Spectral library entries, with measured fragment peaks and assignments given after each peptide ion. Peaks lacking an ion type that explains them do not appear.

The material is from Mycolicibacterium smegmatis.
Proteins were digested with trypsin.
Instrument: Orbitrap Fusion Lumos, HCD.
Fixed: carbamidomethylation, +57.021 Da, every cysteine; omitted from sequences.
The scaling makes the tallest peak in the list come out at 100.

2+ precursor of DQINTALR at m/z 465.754
175.118 Th / 31 y(1)
226.081 Th / 17 b(2)-H2O
227.065 Th / 31 b(2)-NH3
244.092 Th / 100 b(2)
359.239 Th / 16 y(3)
399.234 Th / 6 y(7)-H2O^2+
460.286 Th / 26 y(4)
574.328 Th / 96 y(5)
670.386 Th / 9 y(6)-NH3
687.412 Th / 94 y(6)
Probability: 99%